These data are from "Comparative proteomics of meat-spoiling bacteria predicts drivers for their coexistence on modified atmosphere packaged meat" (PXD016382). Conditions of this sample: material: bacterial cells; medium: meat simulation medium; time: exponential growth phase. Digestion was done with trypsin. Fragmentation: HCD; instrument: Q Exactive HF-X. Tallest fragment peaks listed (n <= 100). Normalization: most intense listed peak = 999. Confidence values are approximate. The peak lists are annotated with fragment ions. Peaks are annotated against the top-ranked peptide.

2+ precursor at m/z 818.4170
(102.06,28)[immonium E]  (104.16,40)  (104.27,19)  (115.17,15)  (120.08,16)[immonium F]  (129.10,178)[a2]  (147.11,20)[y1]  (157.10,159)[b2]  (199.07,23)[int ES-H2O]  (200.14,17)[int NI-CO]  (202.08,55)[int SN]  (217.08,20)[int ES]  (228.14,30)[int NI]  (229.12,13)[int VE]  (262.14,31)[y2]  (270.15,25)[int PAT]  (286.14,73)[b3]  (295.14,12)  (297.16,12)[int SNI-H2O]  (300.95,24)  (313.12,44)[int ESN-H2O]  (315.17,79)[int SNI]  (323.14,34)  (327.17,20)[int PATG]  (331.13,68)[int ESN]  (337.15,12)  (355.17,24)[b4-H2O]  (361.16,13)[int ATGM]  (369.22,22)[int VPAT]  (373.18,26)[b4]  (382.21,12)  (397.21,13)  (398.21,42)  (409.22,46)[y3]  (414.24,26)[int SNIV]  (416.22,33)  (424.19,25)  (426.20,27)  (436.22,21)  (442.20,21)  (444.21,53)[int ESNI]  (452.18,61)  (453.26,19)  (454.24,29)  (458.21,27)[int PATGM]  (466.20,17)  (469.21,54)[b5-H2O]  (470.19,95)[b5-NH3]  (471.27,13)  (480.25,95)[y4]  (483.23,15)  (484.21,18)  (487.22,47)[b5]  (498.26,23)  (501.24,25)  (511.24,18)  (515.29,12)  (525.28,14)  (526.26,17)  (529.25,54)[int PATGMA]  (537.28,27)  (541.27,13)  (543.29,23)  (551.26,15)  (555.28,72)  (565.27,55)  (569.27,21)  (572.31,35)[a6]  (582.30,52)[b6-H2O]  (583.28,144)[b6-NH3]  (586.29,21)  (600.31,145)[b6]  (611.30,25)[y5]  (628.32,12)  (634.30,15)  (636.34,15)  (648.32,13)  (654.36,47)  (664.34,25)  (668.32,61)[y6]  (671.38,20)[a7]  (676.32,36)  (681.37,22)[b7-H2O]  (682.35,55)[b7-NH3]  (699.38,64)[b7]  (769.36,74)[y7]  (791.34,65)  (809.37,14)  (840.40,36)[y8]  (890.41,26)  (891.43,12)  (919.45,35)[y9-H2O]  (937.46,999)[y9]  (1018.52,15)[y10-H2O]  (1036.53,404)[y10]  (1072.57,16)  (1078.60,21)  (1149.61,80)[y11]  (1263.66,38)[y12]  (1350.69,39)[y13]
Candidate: GVESNIVPATGMAFDK
Estimated probability: 99%
Modifications: none; Theoretical neutral mass: 1634.7974 Da; Error: +13.5 ppm; Bond coverage: 14 of 15; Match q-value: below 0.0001; Protein: UDP-N-acetylglucosamine--N-acetylmuramyl-(pentapeptide) pyrophosphoryl-undecaprenol N-acetylglucosamine transferase (murG, A0A9Q3SWR2); Position in protein: 41-56; Neutral mass: 1634.819 Da